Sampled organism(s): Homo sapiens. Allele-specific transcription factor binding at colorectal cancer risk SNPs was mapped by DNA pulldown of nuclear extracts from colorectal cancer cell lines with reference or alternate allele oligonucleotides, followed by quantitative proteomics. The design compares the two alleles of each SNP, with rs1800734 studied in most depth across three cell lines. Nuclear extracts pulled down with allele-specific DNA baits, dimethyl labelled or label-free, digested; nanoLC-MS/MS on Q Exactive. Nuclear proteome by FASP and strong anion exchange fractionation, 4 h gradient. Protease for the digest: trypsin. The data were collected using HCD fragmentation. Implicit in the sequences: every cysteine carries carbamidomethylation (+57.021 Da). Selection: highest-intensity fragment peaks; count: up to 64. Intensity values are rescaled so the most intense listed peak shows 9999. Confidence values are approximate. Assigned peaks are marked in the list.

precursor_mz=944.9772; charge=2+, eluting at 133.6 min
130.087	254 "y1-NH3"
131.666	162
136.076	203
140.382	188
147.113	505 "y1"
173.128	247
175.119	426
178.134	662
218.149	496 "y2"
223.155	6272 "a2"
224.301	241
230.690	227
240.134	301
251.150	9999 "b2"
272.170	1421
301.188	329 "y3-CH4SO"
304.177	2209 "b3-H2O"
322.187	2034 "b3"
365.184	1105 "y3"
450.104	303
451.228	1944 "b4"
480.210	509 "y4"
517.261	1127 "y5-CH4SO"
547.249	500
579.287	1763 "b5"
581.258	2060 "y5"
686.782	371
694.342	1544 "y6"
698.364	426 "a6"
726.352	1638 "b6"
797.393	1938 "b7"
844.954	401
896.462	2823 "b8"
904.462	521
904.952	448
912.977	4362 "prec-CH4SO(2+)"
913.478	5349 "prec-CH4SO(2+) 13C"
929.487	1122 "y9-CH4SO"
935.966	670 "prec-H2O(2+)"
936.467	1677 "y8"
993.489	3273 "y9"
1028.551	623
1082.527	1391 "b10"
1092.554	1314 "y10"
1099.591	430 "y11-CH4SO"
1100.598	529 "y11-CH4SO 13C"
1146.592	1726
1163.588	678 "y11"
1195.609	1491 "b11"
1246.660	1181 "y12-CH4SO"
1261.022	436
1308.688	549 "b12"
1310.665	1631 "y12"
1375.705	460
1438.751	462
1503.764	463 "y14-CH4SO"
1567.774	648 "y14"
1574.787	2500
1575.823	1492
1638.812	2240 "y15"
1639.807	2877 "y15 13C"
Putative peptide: HLAEQFAVGEIITDM(ox)AK
Assignment confidence: 99%
Modifications: oxidation on M15 | Chemical formula: C83H133N21O27S | Theoretical neutral mass: 1887.9400 Da | Precursor mass error: -0.1 ppm | Share of listed intensity explained: 83% | Bond coverage: 15 of 16 | Residues the ladder does not order: H1-L2